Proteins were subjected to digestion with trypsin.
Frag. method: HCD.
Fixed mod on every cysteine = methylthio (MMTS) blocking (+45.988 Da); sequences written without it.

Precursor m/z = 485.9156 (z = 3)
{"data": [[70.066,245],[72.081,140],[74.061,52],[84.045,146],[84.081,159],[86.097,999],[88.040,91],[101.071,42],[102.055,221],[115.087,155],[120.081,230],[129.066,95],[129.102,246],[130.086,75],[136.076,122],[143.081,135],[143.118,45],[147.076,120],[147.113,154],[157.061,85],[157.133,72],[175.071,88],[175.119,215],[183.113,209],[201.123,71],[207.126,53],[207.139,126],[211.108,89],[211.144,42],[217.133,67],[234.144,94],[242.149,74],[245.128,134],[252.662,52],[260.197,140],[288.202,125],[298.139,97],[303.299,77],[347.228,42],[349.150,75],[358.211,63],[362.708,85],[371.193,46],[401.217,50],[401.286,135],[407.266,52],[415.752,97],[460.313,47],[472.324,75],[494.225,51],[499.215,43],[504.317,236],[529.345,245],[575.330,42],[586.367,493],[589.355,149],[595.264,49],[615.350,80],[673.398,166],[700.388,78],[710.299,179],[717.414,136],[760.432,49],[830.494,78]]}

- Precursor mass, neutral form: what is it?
  (m/z − 1.00728) × 3 = 1454.725 Da.

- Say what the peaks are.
  70.066 is P immonium | 74.061 is y1(2+) | 84.045 is E-H2O immonium | 84.081 is K-NH3 immonium | 86.097 is L/I immonium | 88.040 is D immonium | 102.055 is E immonium | 120.081 is F immonium | 129.102 is y1-H2O | 130.086 is y1-NH3 | 136.076 is Y immonium | 147.113 is y1 | 252.662 is y4(2+) | 260.197 is y2 | 298.139 is b5(2+) | 358.211 is internal PFL | 407.266 is y3 | 494.225 is b4 | 504.317 is y4 | 615.350 is y5-H2O | 710.299 is b6

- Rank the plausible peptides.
  KYSDTDIEPFLK
Confidence: confident
Further peaks fit a co-eluting peptide: AALQELLSK, charge 2, m/z 486.79; its peaks: 143.081 is b2 | 234.144 is y2 | 347.228 is y3 | 460.313 is y4 | 589.355 is y5 | 717.414 is y6 | 830.494 is y7